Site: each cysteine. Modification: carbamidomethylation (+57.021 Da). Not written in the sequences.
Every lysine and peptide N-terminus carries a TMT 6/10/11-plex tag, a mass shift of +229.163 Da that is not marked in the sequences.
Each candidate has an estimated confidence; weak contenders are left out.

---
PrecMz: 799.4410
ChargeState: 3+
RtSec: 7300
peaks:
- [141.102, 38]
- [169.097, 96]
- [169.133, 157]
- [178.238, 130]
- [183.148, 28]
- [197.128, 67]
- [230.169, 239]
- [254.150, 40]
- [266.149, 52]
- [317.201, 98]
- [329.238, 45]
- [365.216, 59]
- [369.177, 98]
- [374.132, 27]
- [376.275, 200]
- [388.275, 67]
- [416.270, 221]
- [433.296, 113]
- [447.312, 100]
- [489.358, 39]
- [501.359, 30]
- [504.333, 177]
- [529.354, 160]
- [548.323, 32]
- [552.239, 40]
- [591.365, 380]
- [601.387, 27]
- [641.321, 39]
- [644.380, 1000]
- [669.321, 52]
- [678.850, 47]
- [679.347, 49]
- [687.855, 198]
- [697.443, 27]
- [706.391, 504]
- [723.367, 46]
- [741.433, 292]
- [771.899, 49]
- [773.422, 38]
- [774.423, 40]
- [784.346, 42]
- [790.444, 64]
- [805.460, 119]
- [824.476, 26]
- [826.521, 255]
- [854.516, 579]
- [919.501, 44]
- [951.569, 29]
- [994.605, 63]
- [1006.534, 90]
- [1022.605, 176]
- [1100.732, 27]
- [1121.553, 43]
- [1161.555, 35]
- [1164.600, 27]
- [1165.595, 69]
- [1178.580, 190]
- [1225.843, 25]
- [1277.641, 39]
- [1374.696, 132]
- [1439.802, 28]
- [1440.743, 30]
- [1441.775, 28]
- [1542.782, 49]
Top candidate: SVIDPIPAPVGDSNVDSGAK
Estimated confidence: 99%
Formula: C99[13C]8H176N24[15N]2O35
Precursor error: +0.5 ppm
Share of listed intensity explained: 86%
Backbone bonds with an ion: 19 of 19
From protein: non-specific serine/threonine protein kinase (PAK2, A0ABI7XA10)
Residues: 197-216
Taxon: Felis catus
Observed mass: 2395.301 Da
Assigned peaks: 376.275: y1; 447.312: y2; 504.333: y3; 591.365: y4; 706.391: y5; 805.460: y6; 919.501: y7; 1006.534: y8; 1121.553: y9; 1178.580: y10; 1277.641: y11; 1374.696: y12; 687.855: y12(2+); 723.367: y13(2+); 1542.782: y14; 771.899: y14(2+); 317.201: b1; 416.270: b2; 529.354: b3; 644.380: b4; 741.433: b5; 854.516: b6; 951.569: b7; 1022.605: b8; 1161.555: y10-17; 678.850: y12-18(2+); 679.347: y12-17(2+); 388.275: a2; 501.359: a3; 826.521: a6; 994.605: a8; 141.102: PA-28 internal; 169.097: PA internal; 169.133: PV-28 internal; 197.128: PV internal; 254.150: PVG internal; 266.149: PAP internal; 365.216: PAPV internal; 369.177: PVGD internal; 374.132: GDSN internal; 230.169: intact tag

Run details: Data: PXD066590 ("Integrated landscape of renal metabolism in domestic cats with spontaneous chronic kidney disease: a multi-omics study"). The sample analysed here came from Felis catus. Sample conditions: material: kidney cortex. The protein sample was treated with trypsin for digestion. Source instrument: Orbitrap Fusion Lumos.